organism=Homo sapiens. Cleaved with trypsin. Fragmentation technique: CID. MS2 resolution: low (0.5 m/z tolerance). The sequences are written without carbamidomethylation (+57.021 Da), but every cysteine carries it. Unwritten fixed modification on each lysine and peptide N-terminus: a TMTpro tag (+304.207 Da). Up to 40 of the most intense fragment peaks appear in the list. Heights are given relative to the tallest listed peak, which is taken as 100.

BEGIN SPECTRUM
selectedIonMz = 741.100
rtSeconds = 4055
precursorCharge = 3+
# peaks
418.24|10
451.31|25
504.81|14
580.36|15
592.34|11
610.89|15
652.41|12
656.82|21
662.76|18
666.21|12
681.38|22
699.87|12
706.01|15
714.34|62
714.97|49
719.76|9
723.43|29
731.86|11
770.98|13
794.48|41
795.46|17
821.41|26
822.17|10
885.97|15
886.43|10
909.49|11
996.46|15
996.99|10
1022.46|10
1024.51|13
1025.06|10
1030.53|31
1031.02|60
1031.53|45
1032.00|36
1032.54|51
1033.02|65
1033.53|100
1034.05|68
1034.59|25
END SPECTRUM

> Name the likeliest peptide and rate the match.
{"GFLKEEDLTEK": 0.99}

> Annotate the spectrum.
451.31 is y1, 580.36 is y2, 592.34 is b5²⁺, 656.82 is b6²⁺, 681.38 is y3, 714.34 is b7²⁺, 770.98 is b8²⁺, 794.48 is y4, 795.46 is y4 M+1, 821.41 is b9²⁺, 885.97 is b10²⁺, 909.49 is y5

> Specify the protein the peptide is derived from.
Cystathionine beta-synthase (CBS, P35520), residues 395 to 405.

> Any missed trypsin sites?
The enzyme failed to cut after K4, giving a count of 1.